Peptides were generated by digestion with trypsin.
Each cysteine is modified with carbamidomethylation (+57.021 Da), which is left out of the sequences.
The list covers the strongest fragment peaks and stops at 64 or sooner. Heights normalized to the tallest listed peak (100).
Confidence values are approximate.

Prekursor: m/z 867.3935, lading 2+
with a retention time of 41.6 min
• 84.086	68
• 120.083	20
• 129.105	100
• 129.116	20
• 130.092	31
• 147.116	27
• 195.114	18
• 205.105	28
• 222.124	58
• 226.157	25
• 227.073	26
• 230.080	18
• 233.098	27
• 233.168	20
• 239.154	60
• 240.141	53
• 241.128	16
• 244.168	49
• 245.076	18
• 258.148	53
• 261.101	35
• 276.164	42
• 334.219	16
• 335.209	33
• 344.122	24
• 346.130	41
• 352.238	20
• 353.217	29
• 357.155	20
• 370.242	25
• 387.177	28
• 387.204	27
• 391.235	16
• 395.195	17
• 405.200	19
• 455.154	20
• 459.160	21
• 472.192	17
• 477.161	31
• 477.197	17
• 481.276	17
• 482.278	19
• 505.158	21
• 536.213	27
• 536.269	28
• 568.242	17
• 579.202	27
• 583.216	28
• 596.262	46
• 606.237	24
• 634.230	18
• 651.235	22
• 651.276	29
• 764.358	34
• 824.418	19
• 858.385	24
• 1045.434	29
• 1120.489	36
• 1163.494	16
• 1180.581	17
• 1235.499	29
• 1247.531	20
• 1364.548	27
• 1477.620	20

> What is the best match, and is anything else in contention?
QKIEDNNQLDMEEK (prob. 99%)

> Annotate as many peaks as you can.
405.200 -> y_3, 651.276 -> y_5, 764.358 -> y_6, 1120.489 -> y_9, 1235.499 -> y_10, 1364.548 -> y_11, 1477.620 -> y_12, 370.242 -> b_3, 258.148 -> y_2-H2O, 634.230 -> y_5-NH3, 239.154 -> b_2-H2O, 352.238 -> b_3-H2O, 353.217 -> b_3-NH3, 481.276 -> b_4-H2O, 1180.581 -> b_10-H2O, 858.385 -> precursor-H2O^2, 505.158 -> int DMEE